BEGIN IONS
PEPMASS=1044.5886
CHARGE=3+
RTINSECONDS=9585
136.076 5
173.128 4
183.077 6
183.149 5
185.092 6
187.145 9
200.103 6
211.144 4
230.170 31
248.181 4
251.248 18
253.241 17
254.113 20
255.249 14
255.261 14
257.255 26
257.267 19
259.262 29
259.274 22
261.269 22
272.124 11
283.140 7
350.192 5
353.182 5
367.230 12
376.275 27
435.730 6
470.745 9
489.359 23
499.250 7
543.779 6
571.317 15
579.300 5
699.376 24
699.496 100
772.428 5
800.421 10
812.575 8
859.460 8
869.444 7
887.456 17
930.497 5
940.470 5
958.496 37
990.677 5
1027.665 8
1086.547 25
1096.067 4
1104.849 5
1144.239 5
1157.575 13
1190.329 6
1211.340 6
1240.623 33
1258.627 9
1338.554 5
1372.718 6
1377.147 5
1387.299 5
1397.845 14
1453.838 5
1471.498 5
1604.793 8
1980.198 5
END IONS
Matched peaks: y1 (376.275); y2 (489.359); y4 (699.496); y5 (812.575); y7 (1027.665); y11 (1397.845); b1 (367.230); b3 (571.317); b4 (699.376); b4^2 (350.192); b5 (800.421); b6 (887.456); b7 (958.496); b8 (1086.547); b8^2 (543.779); b9 (1157.575); b9^2 (579.300); b10 (1258.627); b6-18 (869.444); b7-18 (940.470); b7-18^2 (470.745); b10-18 (1240.623); b13-17 (1604.793); a5 (772.428); a6 (859.460); a7 (930.497); internal IP-28 (183.149); internal PS (185.092); internal AQ (200.103); internal IP (211.144); internal PSS-18 (254.113); internal PSS (272.124); internal PSSVQ (499.250); immonium Y (136.076); whole tag (230.170)
Proposed peptide: (+229.16)-HGFQTSAQATIYSIPSSVQSLPLLK(+229.16) 99%
Calculated mass: 3130.7432 Da | Bonds covered: 15 of 24 | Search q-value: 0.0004 | Taxon: Mytilus galloprovincialis | Measured neutral mass: 3130.744 Da | Stretches of unproven order: G2-F3, I11-I14, P15-V18, Q19-S20, P22-L23

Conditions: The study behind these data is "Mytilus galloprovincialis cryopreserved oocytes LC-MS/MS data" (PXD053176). The material is from Mytilus galloprovincialis. Conditions of this sample: material: oocytes; multiplexed conditions: seawater control, DMSO 1.5 M, ethylene glycol 1.5 M, each cryoprotectant with flash freezing or monitored slow freezing; fraction: 8. Peptides were generated by digestion with trypsin. Mass spectrometer used: LTQ Orbitrap Elite.